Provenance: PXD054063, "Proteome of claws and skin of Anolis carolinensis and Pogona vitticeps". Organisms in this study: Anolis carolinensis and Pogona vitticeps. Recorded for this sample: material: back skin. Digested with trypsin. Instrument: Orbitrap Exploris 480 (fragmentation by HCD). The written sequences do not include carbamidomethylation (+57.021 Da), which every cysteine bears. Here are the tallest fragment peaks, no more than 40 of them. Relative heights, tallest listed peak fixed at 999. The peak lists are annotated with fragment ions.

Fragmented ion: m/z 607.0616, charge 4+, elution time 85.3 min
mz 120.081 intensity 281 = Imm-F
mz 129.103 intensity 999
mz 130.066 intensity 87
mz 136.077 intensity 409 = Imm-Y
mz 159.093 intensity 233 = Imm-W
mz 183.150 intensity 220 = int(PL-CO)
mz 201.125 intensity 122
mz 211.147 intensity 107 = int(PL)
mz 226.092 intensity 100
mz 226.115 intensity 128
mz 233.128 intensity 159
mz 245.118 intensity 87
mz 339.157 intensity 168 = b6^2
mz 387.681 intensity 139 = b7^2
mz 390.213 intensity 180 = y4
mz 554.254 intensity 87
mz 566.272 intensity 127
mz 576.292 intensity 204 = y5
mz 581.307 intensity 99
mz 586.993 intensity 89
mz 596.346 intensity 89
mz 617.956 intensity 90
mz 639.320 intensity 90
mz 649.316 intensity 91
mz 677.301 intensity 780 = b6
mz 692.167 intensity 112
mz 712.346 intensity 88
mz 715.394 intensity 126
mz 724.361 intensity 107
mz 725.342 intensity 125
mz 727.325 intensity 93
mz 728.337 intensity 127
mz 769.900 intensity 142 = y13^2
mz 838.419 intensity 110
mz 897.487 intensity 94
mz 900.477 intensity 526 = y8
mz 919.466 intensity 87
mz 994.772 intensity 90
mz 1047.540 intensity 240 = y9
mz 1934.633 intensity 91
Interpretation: DRYGGQPLFSEKFPNLWSGAR, probability 0.90
Molecular formula: C111H161N31O31
Theoretical neutral mass: 2424.1975 Da
Share of listed intensity explained: 50%
Taxon: Pogona vitticeps
Stretches of unproven order: D1-Q6, F9-K12, P14-L16, S18-R21